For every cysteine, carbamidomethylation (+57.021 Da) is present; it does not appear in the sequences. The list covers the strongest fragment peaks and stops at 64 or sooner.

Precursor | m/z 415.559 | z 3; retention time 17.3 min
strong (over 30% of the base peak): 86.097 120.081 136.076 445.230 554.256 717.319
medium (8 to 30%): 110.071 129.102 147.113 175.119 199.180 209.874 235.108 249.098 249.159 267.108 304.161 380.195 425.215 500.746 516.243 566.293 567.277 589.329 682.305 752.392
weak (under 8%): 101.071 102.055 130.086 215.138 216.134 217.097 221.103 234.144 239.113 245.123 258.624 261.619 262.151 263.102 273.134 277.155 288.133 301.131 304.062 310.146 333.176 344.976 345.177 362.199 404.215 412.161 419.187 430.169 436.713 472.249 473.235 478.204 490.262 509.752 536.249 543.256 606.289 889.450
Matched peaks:
86.097: L/I immonium
101.071: Q immonium
102.055: E immonium
110.071: H immonium
129.102: y1-H2O
130.086: y1-NH3
136.076: Y immonium
147.113: y1
199.180: a2
216.134: y2-H2O
234.144: y2
239.113: int(EH-CO)
249.098: int(EH-H2O)
267.108: int(EH)
273.134: int(HY-CO)
301.131: int(HY)
345.177: y3-NH3
362.199: y3
380.195: int(LEH)
412.161: int(EHY-H2O)
430.169: int(EHY)
436.713: y7-NH3^2+
445.230: y7^2+
472.249: y4-H2O
473.235: y4-NH3
490.262: y4
500.746: y8-H2O^2+
509.752: y8^2+
543.256: int(LEHY)
566.293: y9^2+
589.329: y5
752.392: y6
889.450: y7
Proposed sequence: ILEHYVQQSK (near certain)
PTMs: none
Molecular formula: C56H89N15O17
Explained intensity: 54%
Backbone bonds with an ion: 9 of 9
Protein: Glucose-6-phosphate isomerase (GPI, S8FBB6)
Location: 651-660
Observed mass: 1243.655 Da
Stretches of unproven order: none

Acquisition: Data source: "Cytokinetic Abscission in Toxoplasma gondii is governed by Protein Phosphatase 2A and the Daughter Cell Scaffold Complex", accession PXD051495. Sample: Toxoplasma gondii. Proteins were digested with trypsin. The data come from Q Exactive HF.